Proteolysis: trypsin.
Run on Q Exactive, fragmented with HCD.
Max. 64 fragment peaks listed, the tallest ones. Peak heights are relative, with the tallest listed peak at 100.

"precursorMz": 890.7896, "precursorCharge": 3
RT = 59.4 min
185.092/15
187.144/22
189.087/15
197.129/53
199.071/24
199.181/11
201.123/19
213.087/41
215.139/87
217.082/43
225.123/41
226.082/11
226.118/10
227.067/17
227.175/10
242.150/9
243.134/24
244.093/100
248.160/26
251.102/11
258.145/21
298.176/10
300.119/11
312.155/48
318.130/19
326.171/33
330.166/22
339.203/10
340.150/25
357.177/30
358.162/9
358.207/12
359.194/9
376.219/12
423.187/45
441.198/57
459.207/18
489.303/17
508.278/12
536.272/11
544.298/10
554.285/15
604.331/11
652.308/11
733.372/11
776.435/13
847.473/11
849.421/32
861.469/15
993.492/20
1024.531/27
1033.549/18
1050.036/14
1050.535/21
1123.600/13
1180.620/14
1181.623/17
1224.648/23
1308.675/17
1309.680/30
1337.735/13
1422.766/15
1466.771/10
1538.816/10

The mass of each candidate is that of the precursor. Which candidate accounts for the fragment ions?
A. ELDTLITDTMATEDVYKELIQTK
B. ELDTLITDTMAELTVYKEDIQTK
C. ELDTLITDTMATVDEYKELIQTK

The answer is B. The b and y ion matches total 9 for A, 16 for B and 9 for C.

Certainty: 99%
Assigned peaks: a2 (215.139) | b4-18 (441.198) | b2-18 (225.123) | int(DIQ) (357.177) | y8 (1024.531) | y2 (248.160) | b3-18 (340.150) | b2 (243.134) | y10 (1224.648) | a3 (330.166) | y18^2 13C (1050.535) | y17^2 (993.492) | int(TDT) (318.130) | b4 (459.207) | y4 (489.303) | y7 (861.469) | b5-18 (554.285) | y18^2 (1050.036) | y9 (1123.600) | y11 (1337.735) | y3 (376.219) | y3-18 (358.207) | int(TDT-18) (300.119) | y6 (733.372) | y5 (604.331) | y12 (1466.771) | y3-17 (359.194) | b3 (358.162)